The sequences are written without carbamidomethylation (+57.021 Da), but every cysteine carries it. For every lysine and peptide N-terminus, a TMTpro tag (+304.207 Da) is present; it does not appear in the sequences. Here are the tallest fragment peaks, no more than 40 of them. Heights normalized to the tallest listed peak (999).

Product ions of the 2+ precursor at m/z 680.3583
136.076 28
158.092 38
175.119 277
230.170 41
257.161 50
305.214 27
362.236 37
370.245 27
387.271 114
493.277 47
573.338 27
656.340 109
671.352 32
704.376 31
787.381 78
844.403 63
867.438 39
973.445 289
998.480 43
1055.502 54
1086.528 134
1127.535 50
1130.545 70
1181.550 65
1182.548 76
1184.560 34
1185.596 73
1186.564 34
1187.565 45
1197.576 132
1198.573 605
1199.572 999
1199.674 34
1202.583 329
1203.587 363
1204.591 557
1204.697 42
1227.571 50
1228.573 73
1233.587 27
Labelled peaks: y1 +R (175.119) | y3 +LV (387.271) | y5 +GE (573.338) | y6 +M (704.376) | y7 +Y (867.438) | y8 +M (998.480) | b1 +G (362.236) | b2 +M (493.277) | b3 +Y (656.340) | b4 +M (787.381) | b5 +G (844.403) | b6 +E (973.445) | b7 +L (1086.528) | b8 +V (1185.596) | y1-NH3 (158.092) | y2-NH3 (257.161) | y3-NH3 (370.245) | precursor-H2O++ (671.352) | Imm-Y (136.076) | tag ion (305.214)
Top candidate: GMYMGELVR
Confidence in the match: secure, 99%
Modified residues: only the fixed ones | Precursor mass error: +0.7 ppm | Intensity explained: 30% | Backbone bonds with an ion: 8 of 8 | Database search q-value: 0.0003 | Neutral mass: 1358.702 Da | Peptide ends: one end was not made by the enzyme | Order not fixed by the main ion series: none

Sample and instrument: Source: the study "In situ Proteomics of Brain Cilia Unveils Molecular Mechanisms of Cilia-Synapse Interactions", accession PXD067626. Sample source (organism): Mus musculus. Experimental condition: extract: streptavidin-enriched biotinylated proteins; fraction: fraction 6. Protease used: trypsin. The fragmentation method was HCD.